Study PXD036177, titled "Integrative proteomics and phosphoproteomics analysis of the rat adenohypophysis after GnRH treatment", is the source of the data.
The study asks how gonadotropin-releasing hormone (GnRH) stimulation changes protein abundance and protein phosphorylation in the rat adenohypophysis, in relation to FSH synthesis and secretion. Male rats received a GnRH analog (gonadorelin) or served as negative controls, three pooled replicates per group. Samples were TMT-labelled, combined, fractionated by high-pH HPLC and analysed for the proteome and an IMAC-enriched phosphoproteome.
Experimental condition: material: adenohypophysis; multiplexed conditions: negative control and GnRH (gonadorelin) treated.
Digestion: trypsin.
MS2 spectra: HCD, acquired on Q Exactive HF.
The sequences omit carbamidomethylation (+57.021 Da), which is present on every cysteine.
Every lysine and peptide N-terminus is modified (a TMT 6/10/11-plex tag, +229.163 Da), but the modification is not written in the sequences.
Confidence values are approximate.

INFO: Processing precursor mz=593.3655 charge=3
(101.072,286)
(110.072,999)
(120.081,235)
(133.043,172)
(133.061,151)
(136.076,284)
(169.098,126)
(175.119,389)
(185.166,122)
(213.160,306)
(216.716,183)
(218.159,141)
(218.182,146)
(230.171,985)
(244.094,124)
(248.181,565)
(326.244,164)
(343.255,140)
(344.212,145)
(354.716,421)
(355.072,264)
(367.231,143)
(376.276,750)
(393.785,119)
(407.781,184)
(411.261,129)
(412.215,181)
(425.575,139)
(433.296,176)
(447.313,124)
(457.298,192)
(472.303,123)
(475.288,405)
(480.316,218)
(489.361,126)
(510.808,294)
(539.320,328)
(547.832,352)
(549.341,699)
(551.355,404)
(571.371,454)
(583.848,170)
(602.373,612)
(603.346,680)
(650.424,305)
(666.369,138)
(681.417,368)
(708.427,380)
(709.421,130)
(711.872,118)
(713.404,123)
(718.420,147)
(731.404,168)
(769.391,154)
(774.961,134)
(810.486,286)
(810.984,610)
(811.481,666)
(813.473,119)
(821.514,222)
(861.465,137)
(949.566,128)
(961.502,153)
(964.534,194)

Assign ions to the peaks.
| m/z | ion |
|---|---|
| 376.276 | y1 +K |
| 433.296 | y2 +G |
| 681.417 | y4 +FT |
| 964.534 | y7 +PAD |
| 718.420 | y9(2+) +NK |
| 343.255 | b1 +L |
| 457.298 | b2 +N |
| 407.781 | b3(2+) +K |
| 549.341 | b6(2+) +PAD |
| 709.421 | y9-18(2+) |
| 120.081 | immonium F |
| 230.171 | whole tag |

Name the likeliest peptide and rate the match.
1. LNKPADFTGK, probability 99%

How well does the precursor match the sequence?
The theoretical m/z is 593.3642, which gives an error of +2.3 ppm.

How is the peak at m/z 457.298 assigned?
The signal at m/z 457.298 is annotated b2: the first 2 residues (LN), charge 1+.

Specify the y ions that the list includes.
y1, y2, y4, y7 and y9.

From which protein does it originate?
Dimethylglycine dehydrogenase, mitochondrial (Dmgdh, Q63342), residues 741 to 750.